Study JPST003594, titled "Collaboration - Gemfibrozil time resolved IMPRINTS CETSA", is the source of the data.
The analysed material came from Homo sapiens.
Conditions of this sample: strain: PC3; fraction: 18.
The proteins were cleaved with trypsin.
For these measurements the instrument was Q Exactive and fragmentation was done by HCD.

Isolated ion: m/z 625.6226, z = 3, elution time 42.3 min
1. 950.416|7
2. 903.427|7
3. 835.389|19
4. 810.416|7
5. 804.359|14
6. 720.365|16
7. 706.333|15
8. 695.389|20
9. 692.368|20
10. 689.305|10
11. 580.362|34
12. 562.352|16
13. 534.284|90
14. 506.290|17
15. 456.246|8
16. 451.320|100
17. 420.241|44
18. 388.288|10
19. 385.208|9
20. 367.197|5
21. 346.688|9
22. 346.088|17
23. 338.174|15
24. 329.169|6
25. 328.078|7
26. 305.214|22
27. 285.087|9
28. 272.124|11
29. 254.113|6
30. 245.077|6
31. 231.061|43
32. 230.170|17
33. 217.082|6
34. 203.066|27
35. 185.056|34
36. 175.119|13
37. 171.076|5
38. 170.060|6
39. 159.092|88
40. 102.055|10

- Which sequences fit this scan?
  [+304.2071]-DNWDDDDDEK[+304.2071], 99%

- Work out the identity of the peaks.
  102.055 → imm E
159.092 → imm W
203.066 → internal DD-CO
217.082 → internal DE-CO
231.061 → internal DD
245.077 → internal DE
305.214 → intact tag
346.088 → internal DDD
420.241 → b1
451.320 → y1
506.290 → a2
534.284 → b2
562.352 → y2-H2O
580.362 → y2
692.368 → a3
695.389 → y3
720.365 → b3
810.416 → y4
835.389 → b4
950.416 → b5

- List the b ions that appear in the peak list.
  b1, b2, b3, b4 and b5.

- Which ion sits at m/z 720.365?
  Identity of m/z 720.365: b3 - the first 3 residues (DNW), charge 1+.